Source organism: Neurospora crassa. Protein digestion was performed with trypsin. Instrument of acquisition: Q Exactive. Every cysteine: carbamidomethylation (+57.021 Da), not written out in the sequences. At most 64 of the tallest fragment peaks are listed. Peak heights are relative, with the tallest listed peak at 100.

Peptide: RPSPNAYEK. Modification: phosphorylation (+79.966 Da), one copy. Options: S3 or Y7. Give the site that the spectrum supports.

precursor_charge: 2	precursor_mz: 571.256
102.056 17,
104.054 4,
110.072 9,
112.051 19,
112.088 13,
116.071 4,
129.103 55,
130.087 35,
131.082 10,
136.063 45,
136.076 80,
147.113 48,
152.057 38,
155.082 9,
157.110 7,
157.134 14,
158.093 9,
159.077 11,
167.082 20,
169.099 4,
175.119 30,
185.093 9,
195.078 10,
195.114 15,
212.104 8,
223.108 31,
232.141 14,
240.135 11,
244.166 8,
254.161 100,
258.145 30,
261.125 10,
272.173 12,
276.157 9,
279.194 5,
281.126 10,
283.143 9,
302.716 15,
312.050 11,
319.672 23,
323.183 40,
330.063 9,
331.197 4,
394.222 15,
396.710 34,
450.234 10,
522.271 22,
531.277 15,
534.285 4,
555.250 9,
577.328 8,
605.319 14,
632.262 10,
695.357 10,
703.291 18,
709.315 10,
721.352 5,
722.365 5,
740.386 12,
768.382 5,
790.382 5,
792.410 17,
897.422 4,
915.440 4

The modification is assigned to S3: RPS[+79.9663]PNAYEK. Fits S3, not Y7: b5+ at 632.262, b6+ at 703.291 and y6+ at 721.352.

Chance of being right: 99%
Interpreted peaks: [(102.056, "imm E"), (112.088, "imm R-NH3"), (129.103, "y1-H2O+"), (130.087, "y1-NH3+"), (136.076, "imm Y"), (147.113, "y1+"), (254.161, "b2+"), (258.145, "y2-H2O+"), (276.157, "y2+"), (283.143, "internal-PNA"), (323.183, "b3-H3PO4+"), (522.271, "prec-H3PO4++"), (534.285, "b5-H3PO4+"), (605.319, "b6-H3PO4+"), (632.262, "b5+"), (703.291, "b6+"), (721.352, "y6+"), (768.382, "b7-H3PO4+"), (790.382, "y7-H3PO4+"), (897.422, "b8-H3PO4+")]